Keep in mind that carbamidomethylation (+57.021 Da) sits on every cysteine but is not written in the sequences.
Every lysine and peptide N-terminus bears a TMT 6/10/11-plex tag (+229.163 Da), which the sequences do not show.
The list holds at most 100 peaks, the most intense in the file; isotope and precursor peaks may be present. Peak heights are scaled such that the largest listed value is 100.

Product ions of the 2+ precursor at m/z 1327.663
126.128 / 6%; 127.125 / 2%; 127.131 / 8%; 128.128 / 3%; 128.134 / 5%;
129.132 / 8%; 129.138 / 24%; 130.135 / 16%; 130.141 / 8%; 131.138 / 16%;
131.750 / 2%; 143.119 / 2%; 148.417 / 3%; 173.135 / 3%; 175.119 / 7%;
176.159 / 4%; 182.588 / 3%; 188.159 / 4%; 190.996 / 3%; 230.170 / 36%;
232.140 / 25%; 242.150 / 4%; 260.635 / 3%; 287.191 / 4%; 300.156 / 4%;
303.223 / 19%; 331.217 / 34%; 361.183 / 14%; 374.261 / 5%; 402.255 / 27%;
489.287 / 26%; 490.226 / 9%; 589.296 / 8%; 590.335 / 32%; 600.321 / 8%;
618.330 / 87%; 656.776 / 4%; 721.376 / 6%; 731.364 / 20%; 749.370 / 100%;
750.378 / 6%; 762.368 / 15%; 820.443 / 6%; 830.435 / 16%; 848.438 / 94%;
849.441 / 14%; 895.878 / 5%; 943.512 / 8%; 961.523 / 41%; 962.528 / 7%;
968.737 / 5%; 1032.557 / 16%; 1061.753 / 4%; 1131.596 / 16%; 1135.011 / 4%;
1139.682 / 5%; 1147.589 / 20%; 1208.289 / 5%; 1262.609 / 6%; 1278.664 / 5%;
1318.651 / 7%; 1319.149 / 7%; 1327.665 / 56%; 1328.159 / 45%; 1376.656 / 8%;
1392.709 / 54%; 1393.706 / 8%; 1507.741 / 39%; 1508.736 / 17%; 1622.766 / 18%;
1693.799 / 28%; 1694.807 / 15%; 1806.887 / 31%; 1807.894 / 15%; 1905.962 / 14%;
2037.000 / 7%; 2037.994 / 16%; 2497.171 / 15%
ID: TASEMVLADDNFSTIVAAVEEGR
Probability correct: 0.99
Formula: C110[13C]4H185N28[15N]O41S; Share of listed intensity explained: 93%; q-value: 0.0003; Measured neutral mass: 2653.311 Da; Stretches of unproven order: S13-T14
Marked peaks:
| m/z | ion |
|---|---|
| 126.128 | reporter |
| 127.125 | reporter |
| 127.131 | reporter |
| 128.128 | reporter |
| 128.134 | reporter |
| 129.132 | reporter |
| 129.138 | reporter |
| 130.135 | reporter |
| 130.141 | reporter |
| 131.138 | reporter |
| 175.119 | y(1) |
| 230.170 | cleaved tag |
| 232.140 | y(2) |
| 242.150 | VAA internal |
| 300.156 | LAD internal |
| 303.223 | a(1) |
| 331.217 | b(1) |
| 361.183 | y(3) |
| 374.261 | a(2) |
| 402.255 | b(2) |
| 489.287 | b(3) |
| 490.226 | y(4) |
| 589.296 | y(5) |
| 590.335 | a(4) |
| 600.321 | b(4)-H2O |
| 618.330 | b(4) |
| 721.376 | a(5) |
| 731.364 | y(7) |
| 749.370 | b(5) |
| 750.378 | b(5) M+1 |
| 820.443 | a(6) |
| 830.435 | y(8) |
| 848.438 | b(6) |
| 849.441 | b(6) M+1 |
| 943.512 | y(9) |
| 961.523 | b(7) |
| 962.528 | b(7) M+1 |
| 1032.557 | b(8) |
| 1131.596 | y(11) |
| 1147.589 | b(9) |
| 1262.609 | b(10) |
| 1278.664 | y(12) |
| 1318.651 | precursor-H2O^2 |
| 1319.149 | precursor-H2O^2 M+1 |
| 1327.665 | precursor^2 |
| 1328.159 | precursor^2 M+1 |
| 1376.656 | b(11) |
| 1392.709 | y(13) |
| 1393.706 | y(13) M+1 |
| 1507.741 | y(14) |
| 1508.736 | y(14) M+1 |
| 1622.766 | y(15) |
| 1693.799 | y(16) |
| 1694.807 | y(16) M+1 |
| 1806.887 | y(17) |
| 1807.894 | y(17) M+1 |
| 1905.962 | y(18) |
| 2037.000 | y(19) |
| 2037.994 | y(19) M+1 |

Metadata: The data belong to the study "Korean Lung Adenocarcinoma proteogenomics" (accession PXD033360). The analysed material came from Homo sapiens. Sample conditions: material: lung tissue; clinical group: never-smoker lung adenocarcinoma without EGFR or ALK alteration; extract: tryptic peptides, high-pH reversed-phase fraction, global proteome; fraction: 23. Enzymatic digestion was performed using trypsin. The instrument in this experiment was Q Exactive; ions were fragmented by HCD.